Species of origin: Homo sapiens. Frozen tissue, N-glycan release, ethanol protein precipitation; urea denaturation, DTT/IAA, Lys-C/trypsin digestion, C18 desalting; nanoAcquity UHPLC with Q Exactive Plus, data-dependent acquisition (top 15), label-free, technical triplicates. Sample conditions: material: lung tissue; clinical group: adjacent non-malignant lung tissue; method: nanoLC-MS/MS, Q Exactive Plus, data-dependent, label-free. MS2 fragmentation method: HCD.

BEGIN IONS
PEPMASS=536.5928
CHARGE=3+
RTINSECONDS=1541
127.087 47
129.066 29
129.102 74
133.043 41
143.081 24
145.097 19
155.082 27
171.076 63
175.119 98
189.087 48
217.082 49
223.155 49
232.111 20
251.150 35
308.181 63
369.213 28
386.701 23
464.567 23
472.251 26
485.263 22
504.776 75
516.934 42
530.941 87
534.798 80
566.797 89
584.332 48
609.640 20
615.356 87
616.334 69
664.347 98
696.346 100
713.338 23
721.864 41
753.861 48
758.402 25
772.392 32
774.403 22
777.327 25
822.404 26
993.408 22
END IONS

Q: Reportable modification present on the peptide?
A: Yes, the following: carbamidomethylation on C3 and oxidation on M6.

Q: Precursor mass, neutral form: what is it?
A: Evaluating 3 × (m/z − 1.00728) gives 1606.757 Da.

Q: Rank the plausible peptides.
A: TDC[Carbamidomethyl]VVM[Oxidation]RDPNTKR
How sure: 99%
Not ruled out: none

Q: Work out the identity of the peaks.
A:
  696.346 y11++
  175.119 y1
  664.347 y11-CH4SO++
  566.797 y9++
  615.356 y5
  534.798 y9-CH4SO++
  616.334 y10++
  308.181 y5++
  217.082 b2
  189.087 a2
  584.332 y10-CH4SO++
  753.861 y12++
  133.043 imm C(cam)
  721.864 y12-CH4SO++
  464.567 y11+++
  993.408 b8